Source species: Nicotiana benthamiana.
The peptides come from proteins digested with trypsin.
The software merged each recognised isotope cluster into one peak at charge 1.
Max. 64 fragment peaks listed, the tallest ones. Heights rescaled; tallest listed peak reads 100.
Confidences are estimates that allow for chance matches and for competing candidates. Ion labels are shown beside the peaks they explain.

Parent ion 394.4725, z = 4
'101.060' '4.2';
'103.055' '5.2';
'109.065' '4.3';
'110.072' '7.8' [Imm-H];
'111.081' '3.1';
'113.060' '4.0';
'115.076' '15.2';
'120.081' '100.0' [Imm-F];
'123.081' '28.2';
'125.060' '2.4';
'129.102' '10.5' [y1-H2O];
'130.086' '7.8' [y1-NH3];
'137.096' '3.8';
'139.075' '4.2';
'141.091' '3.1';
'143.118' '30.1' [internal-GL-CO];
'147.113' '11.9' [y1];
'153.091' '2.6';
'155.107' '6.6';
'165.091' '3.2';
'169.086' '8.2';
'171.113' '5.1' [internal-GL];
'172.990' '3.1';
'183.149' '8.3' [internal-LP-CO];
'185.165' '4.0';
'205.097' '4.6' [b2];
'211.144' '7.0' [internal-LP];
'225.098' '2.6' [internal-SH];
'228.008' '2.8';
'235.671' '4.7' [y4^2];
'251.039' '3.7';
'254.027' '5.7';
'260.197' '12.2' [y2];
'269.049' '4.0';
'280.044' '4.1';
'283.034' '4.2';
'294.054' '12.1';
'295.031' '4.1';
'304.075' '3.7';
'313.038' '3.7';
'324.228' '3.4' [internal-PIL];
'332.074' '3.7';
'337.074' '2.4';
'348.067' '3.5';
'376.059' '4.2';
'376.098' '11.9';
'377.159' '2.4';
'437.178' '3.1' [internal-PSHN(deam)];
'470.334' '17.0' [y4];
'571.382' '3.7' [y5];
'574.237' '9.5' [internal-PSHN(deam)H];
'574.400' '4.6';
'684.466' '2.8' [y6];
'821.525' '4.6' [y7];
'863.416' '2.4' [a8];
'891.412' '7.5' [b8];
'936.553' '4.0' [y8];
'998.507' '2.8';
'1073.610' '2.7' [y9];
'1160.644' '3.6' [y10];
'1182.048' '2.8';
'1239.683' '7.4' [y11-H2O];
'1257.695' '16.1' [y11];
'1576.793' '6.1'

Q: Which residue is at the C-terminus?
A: Residue: lysine (K).

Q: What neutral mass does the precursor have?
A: Applying (m/z − 1.00728) × 4 yields 1573.861 Da.

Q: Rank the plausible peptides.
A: {"FGLPSHN(deam)HLTPILK": "99%"}

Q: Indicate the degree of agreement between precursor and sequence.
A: Expected m/z 394.4727; deviation -0.5 ppm.

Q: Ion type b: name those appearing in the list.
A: b2 and b8.